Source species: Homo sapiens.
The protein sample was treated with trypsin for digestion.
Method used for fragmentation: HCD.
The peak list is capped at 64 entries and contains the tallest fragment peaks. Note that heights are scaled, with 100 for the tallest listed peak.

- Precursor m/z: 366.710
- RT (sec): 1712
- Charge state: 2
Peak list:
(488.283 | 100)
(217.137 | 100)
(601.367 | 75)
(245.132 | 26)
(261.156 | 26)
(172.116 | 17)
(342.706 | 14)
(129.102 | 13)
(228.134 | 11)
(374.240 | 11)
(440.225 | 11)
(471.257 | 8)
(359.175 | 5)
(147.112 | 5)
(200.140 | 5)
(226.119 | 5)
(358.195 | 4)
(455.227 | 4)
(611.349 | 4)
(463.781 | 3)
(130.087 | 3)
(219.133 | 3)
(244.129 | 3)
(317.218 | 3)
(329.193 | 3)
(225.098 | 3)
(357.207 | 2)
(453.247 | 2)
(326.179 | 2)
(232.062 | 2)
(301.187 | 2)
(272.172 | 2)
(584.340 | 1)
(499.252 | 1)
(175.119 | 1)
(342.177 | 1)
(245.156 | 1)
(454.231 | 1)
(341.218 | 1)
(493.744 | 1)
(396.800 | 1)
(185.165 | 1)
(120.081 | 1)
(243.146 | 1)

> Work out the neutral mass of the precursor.
Result 731.405 Da; calc: (m/z − 1.00728) × 2.

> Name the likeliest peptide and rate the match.
MLNINK (high)

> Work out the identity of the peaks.
488.283: y4+
217.137: a2+
601.367: y5+
245.132: b2+
261.156: y2+
129.102: y1-H2O+
228.134: int. LN
374.240: y3+
471.257: y4-NH3+
359.175: b3+
147.112: y1+
200.140: int. LN-CO
358.195: prec-NH3++
130.087: y1-NH3+
244.129: y2-NH3+
301.187: y5++
584.340: y5-NH3+
342.177: int. NIN
341.218: int. LNI
243.146: y2-H2O+

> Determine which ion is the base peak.
The ion y4+ gives the peak at m/z 488.283; it corresponds to the last 4 residues (NINK), charge 1+.

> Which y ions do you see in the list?
y1, y2, y3, y4 and y5.

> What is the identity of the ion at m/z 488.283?
m/z 488.283 corresponds to y4+, i.e. the last 4 residues (NINK), charge 1+.